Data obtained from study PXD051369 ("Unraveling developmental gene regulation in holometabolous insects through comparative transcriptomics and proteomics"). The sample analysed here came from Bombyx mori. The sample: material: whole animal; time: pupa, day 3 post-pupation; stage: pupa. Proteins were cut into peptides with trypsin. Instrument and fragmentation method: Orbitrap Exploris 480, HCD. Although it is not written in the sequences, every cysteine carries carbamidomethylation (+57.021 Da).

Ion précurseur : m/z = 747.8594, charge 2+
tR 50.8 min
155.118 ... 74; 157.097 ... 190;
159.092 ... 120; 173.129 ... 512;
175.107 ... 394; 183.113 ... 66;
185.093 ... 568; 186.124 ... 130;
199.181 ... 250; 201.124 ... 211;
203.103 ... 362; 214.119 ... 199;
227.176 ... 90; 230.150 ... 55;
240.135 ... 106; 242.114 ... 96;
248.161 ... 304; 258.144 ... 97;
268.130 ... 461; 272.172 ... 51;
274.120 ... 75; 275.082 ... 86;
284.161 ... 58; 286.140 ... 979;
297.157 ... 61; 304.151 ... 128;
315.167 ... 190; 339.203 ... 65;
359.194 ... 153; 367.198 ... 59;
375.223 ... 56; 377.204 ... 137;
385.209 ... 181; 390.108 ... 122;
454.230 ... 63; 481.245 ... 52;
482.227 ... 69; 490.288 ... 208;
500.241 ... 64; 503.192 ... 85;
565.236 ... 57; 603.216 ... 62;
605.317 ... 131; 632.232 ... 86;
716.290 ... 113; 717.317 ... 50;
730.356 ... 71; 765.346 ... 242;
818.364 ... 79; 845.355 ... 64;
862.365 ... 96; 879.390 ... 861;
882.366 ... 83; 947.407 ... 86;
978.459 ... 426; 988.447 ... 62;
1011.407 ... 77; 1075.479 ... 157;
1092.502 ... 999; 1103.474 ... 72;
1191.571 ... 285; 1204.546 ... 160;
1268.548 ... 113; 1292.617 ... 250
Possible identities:
* TTTVNVNCDLETK (99%)
Theoretical neutral mass: 1493.7032 Da | Bond coverage: 10 of 12 | Measured neutral mass: 1493.704 Da
Ions assigned: 1092.50: y9 | 286.14: b3-H2O | 879.39: y7 | 185.09: b2-H2O | 173.13: int. TV-CO | 978.46: y8 | 175.11: a2 | 203.10: b2 | 248.16: y2 | 1191.57: y10 | 1292.62: y11 | 765.35: y6 | 201.12: int. TV | 490.29: y4 | 214.12: int. VN | 315.17: int. TVN | 385.21: b4-H2O | 1075.48: y9-NH3 | 359.19: y3-H2O | 377.20: y3 | 605.32: y5 | 186.12: int. VN-CO | 304.15: b3 | 390.11: int. NCD | 862.37: y7-NH3 | 275.08: int. NC | 503.19: int. NCDL | 183.11: int. TV-H2O | 500.24: b5-NH3 | 297.16: int. TVN-H2O | 230.15: y2-H2O